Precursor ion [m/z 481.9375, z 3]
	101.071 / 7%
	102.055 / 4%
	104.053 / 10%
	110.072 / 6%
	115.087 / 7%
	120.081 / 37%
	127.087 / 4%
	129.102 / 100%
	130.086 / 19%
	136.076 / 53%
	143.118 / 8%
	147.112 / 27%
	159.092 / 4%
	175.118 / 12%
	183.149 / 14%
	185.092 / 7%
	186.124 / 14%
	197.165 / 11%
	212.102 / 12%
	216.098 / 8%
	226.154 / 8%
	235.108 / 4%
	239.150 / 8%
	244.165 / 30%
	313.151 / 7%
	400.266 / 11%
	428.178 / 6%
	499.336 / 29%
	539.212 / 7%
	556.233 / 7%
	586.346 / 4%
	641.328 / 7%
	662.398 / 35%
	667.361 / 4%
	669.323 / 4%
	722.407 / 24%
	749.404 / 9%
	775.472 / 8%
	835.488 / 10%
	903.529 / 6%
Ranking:
1. LPNTDGALYVRPK (high)
Error: +1.7 ppm
Matched intensity: 62%
Bonds covered: 6 of 12
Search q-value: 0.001
Observed mass: 1442.791 Da
Identified fragments: 129.102: y1-18 | 130.086: y1-17 | 136.076: imm(Y) | 147.112: y1 | 183.149: a2 | 226.154: y2-18 | 244.165: y2 | 313.151: int. PNT | 400.266: y3 | 428.178: int. PNTD | 499.336: y4 | 556.233: int. PNTDGA | 641.328: a7 | 662.398: y5 | 669.323: b7 | 775.472: y6

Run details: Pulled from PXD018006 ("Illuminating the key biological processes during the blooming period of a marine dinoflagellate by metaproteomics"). Species of origin: Prorocentrum donghaiense. The sample: material: cells (field phytoplankton); setting: coastal sea, dinoflagellate bloom area; extract: tryptic peptides, high-pH reversed-phase fraction. The digestion used trypsin. Acquisition details: instrument Q Exactive HF, fragmentation HCD.